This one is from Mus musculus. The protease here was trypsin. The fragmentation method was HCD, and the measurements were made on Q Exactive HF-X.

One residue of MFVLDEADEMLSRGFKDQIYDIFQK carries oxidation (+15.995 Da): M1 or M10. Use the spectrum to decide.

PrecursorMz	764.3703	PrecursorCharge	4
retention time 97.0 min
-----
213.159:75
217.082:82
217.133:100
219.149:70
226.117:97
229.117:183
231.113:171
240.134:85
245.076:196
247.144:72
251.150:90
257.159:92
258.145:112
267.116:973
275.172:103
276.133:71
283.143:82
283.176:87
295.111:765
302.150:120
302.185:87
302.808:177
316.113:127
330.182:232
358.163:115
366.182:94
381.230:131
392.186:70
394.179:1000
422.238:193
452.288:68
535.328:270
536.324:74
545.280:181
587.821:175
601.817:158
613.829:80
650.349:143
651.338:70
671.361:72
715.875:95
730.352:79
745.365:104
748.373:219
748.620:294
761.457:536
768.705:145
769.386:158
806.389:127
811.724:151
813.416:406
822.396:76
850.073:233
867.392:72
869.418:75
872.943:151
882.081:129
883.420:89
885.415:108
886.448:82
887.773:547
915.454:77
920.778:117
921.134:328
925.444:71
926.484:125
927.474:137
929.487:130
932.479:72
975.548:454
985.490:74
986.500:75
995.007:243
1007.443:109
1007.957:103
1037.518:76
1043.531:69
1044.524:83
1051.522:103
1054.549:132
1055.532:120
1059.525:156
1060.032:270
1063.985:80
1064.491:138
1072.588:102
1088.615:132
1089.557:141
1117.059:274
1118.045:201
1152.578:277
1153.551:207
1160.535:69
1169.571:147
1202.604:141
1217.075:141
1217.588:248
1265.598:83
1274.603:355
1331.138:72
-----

The site is M1, and the peptide is written M(ox)FVLDEADEMLSRGFKDQIYDIFQK. Looking at b2 at 295.111, b3 at 394.179 and y22³⁺ at 887.773, the match is with M1, not with M10.

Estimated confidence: almost certain
Fragment assignments: y2 (275.172), y3 (422.238), y4 (535.328), y5 (650.349), y6 (813.416), y7 (926.484), y8 (1054.549), y9 (1169.571), y14²⁺ (872.943), y15²⁺ (929.487), y16²⁺ (995.007), y17²⁺ (1059.525), y18²⁺ (1117.059), y19²⁺ (1152.578), y19³⁺ (768.705), y20²⁺ (1217.075), y20³⁺ (811.724), y21²⁺ (1274.603), y21³⁺ (850.073), y22²⁺ (1331.138), y22³⁺ (887.773), y23³⁺ (920.778), b2 (295.111), b3 (394.179), y2-H2O (257.159), y2-NH3 (258.145), y8-NH3 (1037.518), y16-NH3²⁺ (986.500), y21-H2O²⁺ (1265.598), b2-CH4SO (231.113), b3-CH4SO (330.182), a2 (267.116), a3 (366.182), int VL (213.159), int DE-CO (217.082), int FV-CO (219.149), int LD (229.117), int DE (245.076), int FV (247.144), int FQ (276.133), int DEA (316.113), y17²⁺+i (1060.032)